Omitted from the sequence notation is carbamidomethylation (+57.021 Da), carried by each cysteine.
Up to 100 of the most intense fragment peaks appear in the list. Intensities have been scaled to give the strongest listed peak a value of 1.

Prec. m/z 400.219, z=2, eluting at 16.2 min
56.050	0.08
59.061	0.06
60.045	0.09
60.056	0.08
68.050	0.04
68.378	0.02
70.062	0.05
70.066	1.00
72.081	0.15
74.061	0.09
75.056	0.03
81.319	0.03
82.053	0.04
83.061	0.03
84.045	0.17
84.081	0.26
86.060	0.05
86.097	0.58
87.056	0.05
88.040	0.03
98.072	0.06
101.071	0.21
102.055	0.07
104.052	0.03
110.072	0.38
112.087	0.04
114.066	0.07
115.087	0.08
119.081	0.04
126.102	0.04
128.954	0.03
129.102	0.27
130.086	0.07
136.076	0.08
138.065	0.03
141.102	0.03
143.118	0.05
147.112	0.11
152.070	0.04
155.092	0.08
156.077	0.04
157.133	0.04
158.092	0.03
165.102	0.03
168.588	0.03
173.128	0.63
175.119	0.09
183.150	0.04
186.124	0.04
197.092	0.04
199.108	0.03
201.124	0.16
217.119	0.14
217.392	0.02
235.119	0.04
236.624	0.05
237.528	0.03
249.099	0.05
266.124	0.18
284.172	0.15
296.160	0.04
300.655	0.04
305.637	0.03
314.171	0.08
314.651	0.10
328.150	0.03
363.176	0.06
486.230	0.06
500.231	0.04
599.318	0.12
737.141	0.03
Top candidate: SLLSDHK (prob. 0.90)
Theoretical neutral mass: 798.4236 Da
Matched intensity: 40%
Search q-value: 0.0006
Protein: Putative cell envelope integrity inner membrane protein TolA (HMP0721_1719, E6MI14)
Residues: 23-29
Fragment ions:
| m/z | ion |
|---|---|
| 60.045 | a1 |
| 84.081 | imm K-17 |
| 86.097 | imm L/I |
| 88.040 | imm D |
| 110.072 | imm H |
| 129.102 | y1-18 |
| 130.086 | y1-17 |
| 147.112 | y1 |
| 173.128 | a2 |
| 201.124 | b2 |
| 284.172 | y2 |
| 486.230 | y4 |
| 599.318 | y5 |

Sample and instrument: Species listed for the study: Anaerostipes caccae and Pseudoramibacter alactolyticus. Sample conditions: material: cells; time: mid-exponential phase. Digest: trypsin. Instrument = Q Exactive; fragmentation = HCD.